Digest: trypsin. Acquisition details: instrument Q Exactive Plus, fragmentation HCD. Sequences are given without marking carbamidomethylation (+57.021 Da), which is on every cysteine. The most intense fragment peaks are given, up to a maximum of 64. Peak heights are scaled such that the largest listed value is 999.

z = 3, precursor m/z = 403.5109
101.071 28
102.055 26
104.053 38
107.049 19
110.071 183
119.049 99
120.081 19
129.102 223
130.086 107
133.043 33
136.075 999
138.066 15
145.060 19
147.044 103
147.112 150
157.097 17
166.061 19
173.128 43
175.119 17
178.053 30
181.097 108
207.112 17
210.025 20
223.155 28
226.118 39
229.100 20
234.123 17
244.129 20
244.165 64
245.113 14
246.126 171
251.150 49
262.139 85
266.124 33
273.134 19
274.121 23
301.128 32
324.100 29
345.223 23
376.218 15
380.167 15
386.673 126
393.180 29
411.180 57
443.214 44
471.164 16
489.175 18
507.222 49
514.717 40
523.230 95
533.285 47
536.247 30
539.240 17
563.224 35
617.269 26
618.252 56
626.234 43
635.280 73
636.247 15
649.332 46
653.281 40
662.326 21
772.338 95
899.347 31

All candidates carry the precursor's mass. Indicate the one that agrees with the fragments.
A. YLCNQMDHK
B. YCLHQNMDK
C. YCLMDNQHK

YCLHQNMDK, candidate B.

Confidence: 0.99
Interpreted peaks:
136.075	immonium Y
129.102	y1-18
110.071	immonium H
246.126	int. CL-28
147.112	y1
386.673	y6^2+
130.086	y1-17
772.338	y6
523.230	y8^2+
262.139	y2
635.280	y5
411.180	int. CLH
618.252	y5-17
251.150	int. LH
507.222	y4
443.214	y7^2+
514.717	y8-17^2+
104.053	immonium M
266.124	int. HQ
133.043	immonium C(cam)
393.180	y3
324.100	b2
101.071	immonium Q
223.155	int. LH-28
617.269	y5-18
274.121	int. CL
244.129	y2-18
489.175	int. QNMD
539.240	int. CLHQ
380.167	int. HQN
245.113	y2-17